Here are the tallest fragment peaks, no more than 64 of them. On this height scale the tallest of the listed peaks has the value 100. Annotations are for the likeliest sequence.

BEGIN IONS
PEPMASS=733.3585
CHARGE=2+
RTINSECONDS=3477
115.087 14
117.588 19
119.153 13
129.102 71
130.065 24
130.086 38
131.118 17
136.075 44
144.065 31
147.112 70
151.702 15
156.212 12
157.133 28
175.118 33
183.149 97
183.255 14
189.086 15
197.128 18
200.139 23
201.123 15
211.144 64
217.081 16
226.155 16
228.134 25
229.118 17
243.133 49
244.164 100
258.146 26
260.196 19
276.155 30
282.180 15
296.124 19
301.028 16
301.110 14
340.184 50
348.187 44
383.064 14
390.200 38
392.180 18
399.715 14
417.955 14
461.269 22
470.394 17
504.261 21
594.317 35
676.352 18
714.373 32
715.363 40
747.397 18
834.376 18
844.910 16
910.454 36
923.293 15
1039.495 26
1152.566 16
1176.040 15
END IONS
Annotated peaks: 129.102 (y1-H2O), 130.086 (y1-NH3), 136.075 (Y immonium), 147.112 (y1), 189.086 (a2), 217.081 (b2), 296.124 (b3-H2O), 340.184 (internal PLE), 348.187 (y3), 461.269 (y4), 676.352 (y6), 747.397 (y7), 910.454 (y8), 1039.495 (y9), 1152.566 (y10)
Ranked matches:
1) DTPLEYANTISNK (confident, 99%)
PTMs: none; Formula: C63H100N16O24; Mass error: -4.9 ppm; Share of listed intensity explained: 32%; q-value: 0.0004; Protein: Uncharacterized protein (NITMOv2_1644, A0A088NA15); Taxon: Nitrospira moscoviensis

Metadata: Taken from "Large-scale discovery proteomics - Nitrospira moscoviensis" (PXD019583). Material from Nitrospira moscoviensis was analysed. Experimental condition: run type: fraction series; strain: M-1; genome: NZ_CP011801.1; material: cells; medium: NOB mineral salts medium with nitrite; setting: membrane bioreactor, steady state; extract: soluble protein fraction, high pH reversed-phase fractionated; fraction: high pH fraction 3. The digesting enzyme was trypsin. Run on Q Exactive.